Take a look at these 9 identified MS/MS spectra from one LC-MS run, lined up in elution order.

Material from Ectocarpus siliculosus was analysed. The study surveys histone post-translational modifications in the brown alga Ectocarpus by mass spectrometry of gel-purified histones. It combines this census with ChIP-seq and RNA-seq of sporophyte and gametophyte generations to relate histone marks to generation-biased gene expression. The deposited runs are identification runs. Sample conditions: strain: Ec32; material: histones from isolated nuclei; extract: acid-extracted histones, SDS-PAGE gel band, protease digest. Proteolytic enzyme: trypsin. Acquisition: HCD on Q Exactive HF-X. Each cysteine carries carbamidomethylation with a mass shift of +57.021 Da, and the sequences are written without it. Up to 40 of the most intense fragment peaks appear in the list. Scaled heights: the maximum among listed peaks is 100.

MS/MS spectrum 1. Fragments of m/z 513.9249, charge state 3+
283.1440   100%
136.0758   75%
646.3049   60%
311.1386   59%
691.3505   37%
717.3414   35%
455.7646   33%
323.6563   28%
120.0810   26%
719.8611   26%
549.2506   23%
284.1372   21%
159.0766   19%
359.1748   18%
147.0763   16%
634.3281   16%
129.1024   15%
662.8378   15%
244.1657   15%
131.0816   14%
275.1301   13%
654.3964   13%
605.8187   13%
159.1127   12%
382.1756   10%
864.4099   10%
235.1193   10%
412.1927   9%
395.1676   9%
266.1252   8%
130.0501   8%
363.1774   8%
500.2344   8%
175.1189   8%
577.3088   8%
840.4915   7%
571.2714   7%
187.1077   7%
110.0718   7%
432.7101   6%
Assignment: TGGGGGGADQRPVSAPR, probability 0.99
Precursor error: -1.4 ppm
Intensity explained: 23%
Protein's organism: Ectocarpus siliculosus
Order not fixed by the main ion series: G7-D9, Q10-P16
Ion assignments: 175.12 (y1), 455.76 (y8++), 577.31 (y11++), 605.82 (y12++), 634.33 (y13++), 662.84 (y14++), 691.35 (y15++), 719.86 (y16++), 159.08 (b2), 131.08 (a2)

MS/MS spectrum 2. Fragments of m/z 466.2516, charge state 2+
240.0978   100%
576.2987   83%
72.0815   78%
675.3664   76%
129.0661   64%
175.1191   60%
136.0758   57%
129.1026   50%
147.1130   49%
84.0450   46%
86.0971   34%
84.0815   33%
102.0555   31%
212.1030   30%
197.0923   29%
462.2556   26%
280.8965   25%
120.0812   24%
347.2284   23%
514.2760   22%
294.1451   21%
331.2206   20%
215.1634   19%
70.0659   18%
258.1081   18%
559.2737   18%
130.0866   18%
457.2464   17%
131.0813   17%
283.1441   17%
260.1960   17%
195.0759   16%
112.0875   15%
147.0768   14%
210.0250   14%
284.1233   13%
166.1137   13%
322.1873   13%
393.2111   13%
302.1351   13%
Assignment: [Acetyl]-TASVAERR, probability 0.90
Precursor error: +0.4 ppm
Intensity explained: 27%
Protein's organism: Ectocarpus siliculosus
Order not fixed by the main ion series: T1-S3, V4-E6
Ion assignments: 175.12 (y1), 331.22 (y2), 302.14 (b3), 514.28 (y4-NH3), 197.09 (b2-H2O), 284.12 (b3-H2O), 457.25 (precursor-H2O++), 72.08 (immonium V), 84.05 (immonium E-H2O), 102.06 (immonium E), 112.09 (immonium R-NH3)

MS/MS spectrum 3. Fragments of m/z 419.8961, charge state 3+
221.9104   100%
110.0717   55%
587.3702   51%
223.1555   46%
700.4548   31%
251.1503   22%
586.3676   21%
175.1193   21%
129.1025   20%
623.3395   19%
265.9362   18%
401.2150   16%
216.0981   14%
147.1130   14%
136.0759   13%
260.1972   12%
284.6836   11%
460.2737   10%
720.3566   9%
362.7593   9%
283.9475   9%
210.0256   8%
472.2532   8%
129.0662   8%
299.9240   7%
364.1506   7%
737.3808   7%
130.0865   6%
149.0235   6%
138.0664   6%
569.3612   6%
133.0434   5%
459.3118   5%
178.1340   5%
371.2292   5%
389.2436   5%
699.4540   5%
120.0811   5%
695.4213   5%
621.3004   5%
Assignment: VRVLTGCAPER, probability 0.90
Precursor error: +0.4 ppm
Intensity explained: 9%
Protein's organism: Ectocarpus siliculosus
Order not fixed by the main ion series: V1-C7, P9-E10
Ion assignments: 175.12 (y1), 401.22 (y3), 472.25 (y4), 120.08 (b2-NH3++), 133.04 (immonium C(cam))

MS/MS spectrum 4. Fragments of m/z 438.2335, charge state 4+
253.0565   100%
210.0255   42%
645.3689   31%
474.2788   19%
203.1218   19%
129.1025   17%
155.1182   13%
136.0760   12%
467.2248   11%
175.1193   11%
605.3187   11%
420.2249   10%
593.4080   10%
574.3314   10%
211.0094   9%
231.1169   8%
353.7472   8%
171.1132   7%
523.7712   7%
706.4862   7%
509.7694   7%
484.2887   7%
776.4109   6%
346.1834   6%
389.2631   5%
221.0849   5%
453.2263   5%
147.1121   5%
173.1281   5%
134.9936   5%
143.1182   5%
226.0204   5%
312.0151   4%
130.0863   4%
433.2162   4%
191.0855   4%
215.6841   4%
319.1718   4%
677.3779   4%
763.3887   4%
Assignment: KRQDEEFIVMGGGRK, probability 0.90
Precursor error: +3.3 ppm
Intensity explained: 16%
Protein's organism: Ectocarpus siliculosus
Order not fixed by the main ion series: K1-F7, G11-R14
Ion assignments: 147.11 (y1), 474.28 (y5), 605.32 (y6), 467.22 (b7++), 523.77 (b8++), 129.10 (y1-H2O), 130.09 (y1-NH3)

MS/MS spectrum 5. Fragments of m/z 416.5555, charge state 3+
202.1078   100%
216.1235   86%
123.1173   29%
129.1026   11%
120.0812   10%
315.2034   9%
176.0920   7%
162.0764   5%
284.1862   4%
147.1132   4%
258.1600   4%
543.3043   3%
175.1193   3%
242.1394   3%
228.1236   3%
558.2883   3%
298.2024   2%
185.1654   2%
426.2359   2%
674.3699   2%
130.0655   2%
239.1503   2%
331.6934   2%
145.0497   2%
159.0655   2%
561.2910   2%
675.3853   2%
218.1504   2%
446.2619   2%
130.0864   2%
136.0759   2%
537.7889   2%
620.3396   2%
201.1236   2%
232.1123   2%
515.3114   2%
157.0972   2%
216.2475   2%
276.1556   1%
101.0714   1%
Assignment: VRTWFDQPAK, probability 0.90
Precursor error: -0.9 ppm
Intensity explained: 16%
Protein's organism: Ectocarpus siliculosus
Order not fixed by the main ion series: V1-W4, D6-Q7
Ion assignments: 147.11 (y1), 218.15 (y2), 315.20 (y3), 558.29 (y5), 543.30 (b4), 129.10 (y1-H2O), 130.09 (y1-NH3), 201.12 (y2-NH3), 426.24 (y4-NH3), 239.15 (b2-NH3), 515.31 (a4), 101.07 (immonium Q), 120.08 (immonium F)

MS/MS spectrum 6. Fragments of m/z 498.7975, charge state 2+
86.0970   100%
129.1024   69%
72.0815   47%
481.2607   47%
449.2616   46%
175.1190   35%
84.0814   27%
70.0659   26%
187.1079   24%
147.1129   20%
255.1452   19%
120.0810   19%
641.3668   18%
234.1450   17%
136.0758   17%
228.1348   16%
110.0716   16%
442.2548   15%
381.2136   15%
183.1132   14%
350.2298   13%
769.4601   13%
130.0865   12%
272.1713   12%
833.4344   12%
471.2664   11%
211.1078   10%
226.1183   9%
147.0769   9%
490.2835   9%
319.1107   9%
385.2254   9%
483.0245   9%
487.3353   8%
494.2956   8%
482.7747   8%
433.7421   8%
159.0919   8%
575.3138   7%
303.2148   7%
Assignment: LNKFLFSK, probability 0.99
Precursor error: +0.0 ppm
Intensity explained: 47%
Protein's organism: Ectocarpus siliculosus
Order not fixed by the main ion series: none
Ion assignments: 147.11 (y1), 234.15 (y2), 381.21 (y3), 494.30 (y4), 641.37 (y5), 769.46 (y6), 442.25 (y7++), 228.13 (b2), 129.10 (y1-H2O), 130.09 (y1-NH3), 433.74 (y7-NH3++), 211.11 (b2-NH3), 490.28 (precursor-NH3++), 84.08 (immonium K-NH3), 86.10 (immonium L/I), 120.08 (immonium F)

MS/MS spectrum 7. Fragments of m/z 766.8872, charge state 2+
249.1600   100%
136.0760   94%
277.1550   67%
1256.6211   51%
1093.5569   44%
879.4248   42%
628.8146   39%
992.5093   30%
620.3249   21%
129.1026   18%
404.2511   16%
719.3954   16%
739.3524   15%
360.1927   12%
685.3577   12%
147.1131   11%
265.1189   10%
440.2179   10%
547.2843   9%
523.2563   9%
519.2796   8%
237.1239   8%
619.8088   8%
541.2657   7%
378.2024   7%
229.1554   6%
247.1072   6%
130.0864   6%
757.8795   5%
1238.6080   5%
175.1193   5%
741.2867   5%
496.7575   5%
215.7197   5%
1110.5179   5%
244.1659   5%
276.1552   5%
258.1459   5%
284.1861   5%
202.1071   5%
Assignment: YLYTLCVTDKEK, probability 0.99
Precursor error: +0.4 ppm
Intensity explained: 92%
Protein's organism: Ectocarpus siliculosus
Order not fixed by the main ion series: none
Ion assignments: 147.11 (y1), 276.16 (y2), 404.25 (y3), 519.28 (y4), 620.32 (y5), 719.40 (y6), 879.42 (y7), 992.51 (y8), 496.76 (y8++), 1093.56 (y9), 547.28 (y9++), 1256.62 (y10), 628.81 (y10++), 685.36 (y11++), 277.16 (b2), 440.22 (b3), 541.27 (b4), 129.10 (y1-H2O), 130.09 (y1-NH3), 258.15 (y2-H2O), 1238.61 (y10-H2O), 619.81 (y10-H2O++), 523.26 (b4-H2O), 249.16 (a2), 757.88 (precursor-H2O++), 237.12 (internal-YT-CO), 247.11 (internal-YT-H2O), 265.12 (internal-YT), 360.19 (internal-LYT-H2O), 378.20 (internal-LYT), 136.08 (immonium Y)

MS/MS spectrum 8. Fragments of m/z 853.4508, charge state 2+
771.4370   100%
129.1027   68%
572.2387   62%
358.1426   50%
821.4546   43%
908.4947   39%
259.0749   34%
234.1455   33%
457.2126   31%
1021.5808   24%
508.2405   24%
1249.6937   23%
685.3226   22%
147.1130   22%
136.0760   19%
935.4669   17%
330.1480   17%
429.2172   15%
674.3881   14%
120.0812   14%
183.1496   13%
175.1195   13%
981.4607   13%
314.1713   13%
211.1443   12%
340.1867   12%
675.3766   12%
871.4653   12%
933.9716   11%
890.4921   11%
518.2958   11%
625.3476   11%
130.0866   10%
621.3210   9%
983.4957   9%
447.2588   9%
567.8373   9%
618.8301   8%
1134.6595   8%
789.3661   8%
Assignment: [Gln->pyro-Glu]-QM[Oxidation]VVDIIHPGVANVSK, probability 0.99
Precursor error: +0.1 ppm
Intensity explained: 84%
Protein's organism: Ectocarpus siliculosus
Order not fixed by the main ion series: Q1-M2, G10-V11, N13-V14
Ion assignments: 147.11 (y1), 234.15 (y2), 447.26 (y4), 518.30 (y5), 674.39 (y7), 771.44 (y8), 908.49 (y9), 1021.58 (y10), 1134.66 (y11), 567.84 (y11++), 1249.69 (y12), 625.35 (y12++), 259.07 (b2), 358.14 (b3), 457.21 (b4), 572.24 (b5), 685.32 (b6), 935.47 (b8), 129.10 (y1-H2O), 130.09 (y1-NH3), 890.49 (y9-H2O), 508.24 (b5-CH4SO), 871.47 (b8-CH4SO), 621.32 (b12-H2O++), 330.15 (a3), 429.22 (a4), 821.45 (precursor-CH4SO++), 314.17 (internal-VVD)

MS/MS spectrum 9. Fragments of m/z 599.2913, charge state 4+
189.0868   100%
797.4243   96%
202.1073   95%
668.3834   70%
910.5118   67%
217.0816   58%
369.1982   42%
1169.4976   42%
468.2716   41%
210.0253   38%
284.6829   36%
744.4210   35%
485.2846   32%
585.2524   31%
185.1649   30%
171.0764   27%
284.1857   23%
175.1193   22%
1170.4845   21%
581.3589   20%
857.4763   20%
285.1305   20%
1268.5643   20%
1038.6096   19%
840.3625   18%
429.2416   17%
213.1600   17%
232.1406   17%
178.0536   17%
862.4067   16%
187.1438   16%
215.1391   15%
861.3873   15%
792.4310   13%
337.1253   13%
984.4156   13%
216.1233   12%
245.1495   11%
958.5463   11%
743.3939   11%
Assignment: SEGGAGFGHAGGAVDDVLESLVHGR, probability 0.90
Precursor error: +0.0 ppm
Intensity explained: 47%
Protein's organism: Ectocarpus siliculosus
Order not fixed by the main ion series: S1-E2, G3-V17
Ion assignments: 175.12 (y1), 232.14 (y2), 369.20 (y3), 468.27 (y4), 581.36 (y5), 668.38 (y6), 797.42 (y7), 910.51 (y8), 217.08 (b2), 189.09 (a2), 185.16 (internal-VL-CO), 213.16 (internal-VL)